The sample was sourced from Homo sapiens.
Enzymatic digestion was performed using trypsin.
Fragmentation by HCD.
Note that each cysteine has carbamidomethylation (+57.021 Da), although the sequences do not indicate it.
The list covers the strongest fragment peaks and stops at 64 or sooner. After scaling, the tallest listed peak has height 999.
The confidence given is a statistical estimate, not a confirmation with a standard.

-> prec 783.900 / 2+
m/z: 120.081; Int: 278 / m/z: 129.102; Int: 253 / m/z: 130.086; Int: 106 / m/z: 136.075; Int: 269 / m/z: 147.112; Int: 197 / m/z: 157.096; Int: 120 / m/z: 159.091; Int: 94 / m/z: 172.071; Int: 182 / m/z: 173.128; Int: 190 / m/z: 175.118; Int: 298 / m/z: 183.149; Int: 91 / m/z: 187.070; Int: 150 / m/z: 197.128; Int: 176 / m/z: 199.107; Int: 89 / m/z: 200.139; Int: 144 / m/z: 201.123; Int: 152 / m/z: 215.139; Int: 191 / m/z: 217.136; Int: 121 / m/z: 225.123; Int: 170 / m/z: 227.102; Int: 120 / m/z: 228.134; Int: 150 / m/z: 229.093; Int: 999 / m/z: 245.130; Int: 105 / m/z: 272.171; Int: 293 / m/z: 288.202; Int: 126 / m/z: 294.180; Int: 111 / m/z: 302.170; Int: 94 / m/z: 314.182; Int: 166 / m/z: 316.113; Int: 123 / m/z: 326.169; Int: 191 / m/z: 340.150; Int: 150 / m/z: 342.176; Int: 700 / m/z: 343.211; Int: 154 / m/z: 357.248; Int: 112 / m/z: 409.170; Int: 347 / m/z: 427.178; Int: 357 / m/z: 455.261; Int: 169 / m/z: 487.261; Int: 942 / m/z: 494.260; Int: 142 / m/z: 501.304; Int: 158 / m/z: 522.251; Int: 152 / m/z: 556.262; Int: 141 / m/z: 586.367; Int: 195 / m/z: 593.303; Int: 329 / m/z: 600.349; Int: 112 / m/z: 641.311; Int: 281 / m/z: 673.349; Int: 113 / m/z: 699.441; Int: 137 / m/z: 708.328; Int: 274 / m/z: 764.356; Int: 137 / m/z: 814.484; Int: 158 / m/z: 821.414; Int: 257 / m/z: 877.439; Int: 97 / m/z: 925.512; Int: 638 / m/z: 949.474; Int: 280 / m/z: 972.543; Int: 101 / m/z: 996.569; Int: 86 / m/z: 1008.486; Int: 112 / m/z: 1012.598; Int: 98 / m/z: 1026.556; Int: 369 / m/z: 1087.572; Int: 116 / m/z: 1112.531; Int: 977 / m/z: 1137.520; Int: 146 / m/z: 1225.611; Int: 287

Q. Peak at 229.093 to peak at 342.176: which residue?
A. Gap 113.083: leucine or isoleucine (L/I), residue mass 113.084.

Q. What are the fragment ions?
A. 175.12 (y1), 272.17 (y2), 343.21 (y3), 593.30 (y5), 708.33 (y6), 821.41 (y7), 949.47 (y8), 1112.53 (y9), 1225.61 (y10), 172.07 (b2), 229.09 (b3), 342.18 (b4), 455.26 (b5), 314.18 (a4), 228.13 (internal GGL), 136.08 (imm Y)

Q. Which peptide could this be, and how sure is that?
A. (+43.01)-AGGLIYQLDSYAPR [90%]

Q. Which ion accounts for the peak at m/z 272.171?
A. The peak at m/z 272.171 belongs to y2, i.e. the last 2 residues (PR), charge 1+.

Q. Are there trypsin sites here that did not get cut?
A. There are none.

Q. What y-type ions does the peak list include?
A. y1, y2, y3, y5, y6, y7, y8, y9 and y10.

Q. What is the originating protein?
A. Trafficking protein particle complex subunit 4 (TRAPPC4, Q9Y296), residues 12 to 25.